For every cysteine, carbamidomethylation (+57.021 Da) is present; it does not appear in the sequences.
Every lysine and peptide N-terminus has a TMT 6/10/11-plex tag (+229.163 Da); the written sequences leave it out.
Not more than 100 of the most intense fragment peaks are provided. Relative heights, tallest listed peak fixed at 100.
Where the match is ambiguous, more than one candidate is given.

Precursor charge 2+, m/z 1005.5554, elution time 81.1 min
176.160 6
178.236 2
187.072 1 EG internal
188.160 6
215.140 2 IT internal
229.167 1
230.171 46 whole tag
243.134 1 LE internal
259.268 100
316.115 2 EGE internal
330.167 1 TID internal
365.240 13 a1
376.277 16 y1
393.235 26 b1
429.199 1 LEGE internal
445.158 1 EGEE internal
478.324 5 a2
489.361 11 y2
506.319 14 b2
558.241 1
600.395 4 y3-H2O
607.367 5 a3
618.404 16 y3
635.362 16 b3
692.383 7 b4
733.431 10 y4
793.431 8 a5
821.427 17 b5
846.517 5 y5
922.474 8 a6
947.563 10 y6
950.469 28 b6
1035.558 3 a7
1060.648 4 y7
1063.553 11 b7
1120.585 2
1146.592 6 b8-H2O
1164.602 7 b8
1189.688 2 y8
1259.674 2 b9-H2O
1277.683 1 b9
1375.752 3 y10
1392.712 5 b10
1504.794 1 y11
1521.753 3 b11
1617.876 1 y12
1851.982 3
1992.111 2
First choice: YLEGEEITIDELK 99%
Modified residues: only the fixed ones | Monoisotopic mass: 2009.0974 Da | Precursor mass error: -0.6 ppm | Share of listed intensity explained: 72% | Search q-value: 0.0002 | Source protein: Elongation factor G (fusA, P80868) | Protein positions: 229-241 | Measured neutral mass: 2009.096 Da | Order not fixed by the main ion series: none

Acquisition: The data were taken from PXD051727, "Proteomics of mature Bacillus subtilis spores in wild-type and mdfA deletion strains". Taxonomy: Bacillus subtilis PY79. Recorded for this sample: strain: PY79; material: mature spores; extract: high pH reversed-phase peptide fraction; fraction: 1. Protease: trypsin. MS instrument: Orbitrap Fusion.